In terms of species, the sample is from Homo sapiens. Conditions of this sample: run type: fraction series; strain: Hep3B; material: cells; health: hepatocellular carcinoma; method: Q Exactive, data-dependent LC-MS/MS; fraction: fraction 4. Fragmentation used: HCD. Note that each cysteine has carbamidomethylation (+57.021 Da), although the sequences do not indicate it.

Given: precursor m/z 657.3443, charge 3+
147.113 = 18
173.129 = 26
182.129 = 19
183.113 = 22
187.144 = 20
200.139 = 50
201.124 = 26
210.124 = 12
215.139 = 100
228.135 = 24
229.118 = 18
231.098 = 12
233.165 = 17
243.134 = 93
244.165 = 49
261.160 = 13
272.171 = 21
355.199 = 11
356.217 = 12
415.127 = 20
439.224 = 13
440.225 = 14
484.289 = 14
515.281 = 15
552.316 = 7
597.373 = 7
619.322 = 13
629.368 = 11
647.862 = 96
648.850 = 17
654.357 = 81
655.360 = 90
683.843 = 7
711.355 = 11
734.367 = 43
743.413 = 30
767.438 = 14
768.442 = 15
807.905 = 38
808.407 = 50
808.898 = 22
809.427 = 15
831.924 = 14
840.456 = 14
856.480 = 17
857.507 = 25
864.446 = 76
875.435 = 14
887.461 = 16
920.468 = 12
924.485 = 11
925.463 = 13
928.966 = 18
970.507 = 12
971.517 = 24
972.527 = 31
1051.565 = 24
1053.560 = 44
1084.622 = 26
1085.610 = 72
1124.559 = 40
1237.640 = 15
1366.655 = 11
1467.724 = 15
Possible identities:
1. LELFTELAEDKENYKK | 0.99
PTMs: none
Chemical formula: C89H140N20O30
Error: +3.4 ppm
Explained intensity: 32%
From protein: Heat shock protein HSP 90-alpha (HSP90AA1, P07900)
Residues: 421-436
Precursor neutral mass: 1969.011 Da
Interpreted peaks:
147.113 = 18 "y1"
173.129 = 26 "?"
182.129 = 19 "?"
183.113 = 22 "?"
187.144 = 20 "?"
200.139 = 50 "?"
201.124 = 26 "?"
210.124 = 12 "?"
215.139 = 100 "a2"
228.135 = 24 "?"
229.118 = 18 "?"
231.098 = 12 "?"
233.165 = 17 "?"
243.134 = 93 "b2"
244.165 = 49 "?"
261.160 = 13 "?"
272.171 = 21 "?"
355.199 = 11 "?"
356.217 = 12 "b3"
415.127 = 20 "?"
439.224 = 13 "?"
440.225 = 14 "?"
484.289 = 14 "?"
515.281 = 15 "?"
552.316 = 7 "y4"
597.373 = 7 "?"
619.322 = 13 "y10^2"
629.368 = 11 "?"
647.862 = 96 "?"
648.850 = 17 "?"
654.357 = 81 "?"
655.360 = 90 "?"
683.843 = 7 "y11^2"
711.355 = 11 "?"
734.367 = 43 "y12^2"
743.413 = 30 "?"
767.438 = 14 "?"
768.442 = 15 "?"
807.905 = 38 "y13^2"
808.407 = 50 "y13^2 iso1"
808.898 = 22 "?"
809.427 = 15 "?"
831.924 = 14 "?"
840.456 = 14 "?"
856.480 = 17 "?"
857.507 = 25 "?"
864.446 = 76 "y14^2"
875.435 = 14 "?"
887.461 = 16 "?"
920.468 = 12 "?"
924.485 = 11 "y7"
925.463 = 13 "?"
928.966 = 18 "y15^2"
970.507 = 12 "?"
971.517 = 24 "?"
972.527 = 31 "?"
1051.565 = 24 "?"
1053.560 = 44 "?"
1084.622 = 26 "?"
1085.610 = 72 "?"
1124.559 = 40 "y9"
1237.640 = 15 "y10"
1366.655 = 11 "?"
1467.724 = 15 "y12"